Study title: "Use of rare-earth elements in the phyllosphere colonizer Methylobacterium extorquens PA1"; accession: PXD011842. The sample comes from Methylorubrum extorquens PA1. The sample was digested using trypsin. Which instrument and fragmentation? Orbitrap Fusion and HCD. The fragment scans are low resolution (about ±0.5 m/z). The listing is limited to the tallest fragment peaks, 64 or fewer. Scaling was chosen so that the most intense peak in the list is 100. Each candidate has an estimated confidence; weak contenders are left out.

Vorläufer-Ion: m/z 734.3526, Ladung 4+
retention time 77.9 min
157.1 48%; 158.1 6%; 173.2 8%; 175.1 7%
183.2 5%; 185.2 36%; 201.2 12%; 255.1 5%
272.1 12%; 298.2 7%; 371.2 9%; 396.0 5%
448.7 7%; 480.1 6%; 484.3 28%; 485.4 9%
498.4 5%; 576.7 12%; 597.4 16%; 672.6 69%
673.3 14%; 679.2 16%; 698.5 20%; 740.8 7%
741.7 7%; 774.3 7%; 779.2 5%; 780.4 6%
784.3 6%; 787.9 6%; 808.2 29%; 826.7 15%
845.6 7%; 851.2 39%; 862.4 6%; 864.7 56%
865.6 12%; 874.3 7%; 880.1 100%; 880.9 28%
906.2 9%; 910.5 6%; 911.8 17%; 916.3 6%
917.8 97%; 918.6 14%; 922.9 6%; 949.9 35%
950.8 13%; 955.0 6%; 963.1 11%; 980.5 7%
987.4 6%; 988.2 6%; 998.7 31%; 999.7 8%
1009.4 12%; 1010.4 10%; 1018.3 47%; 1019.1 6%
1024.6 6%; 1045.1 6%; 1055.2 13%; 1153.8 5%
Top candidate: SWHSADDPIPGDHFSC[+57.0215]DAIQTLIVPR
ID confidence: 0.99
Other candidates: none close
Precursor error: +1.6 ppm | Matched intensity: 26% | Precursor neutral mass: 2933.381 Da | Residues whose order the peaks leave open: W2-S4, A5-P8, P10-D17
Peak assignments: y1-H2O at 157.1, y1 at 175.1, y2 at 272.1, y3 at 371.2, b8(2+) at 448.7, y4 at 484.3, y4+i at 485.4, b4 at 498.4, y5 at 597.4, y6 at 698.5, y7 at 826.7, y25(3+) at 949.9, b17(2+) at 963.1, b18(2+) at 998.7, b9 at 1009.4, b19(2+) at 1055.2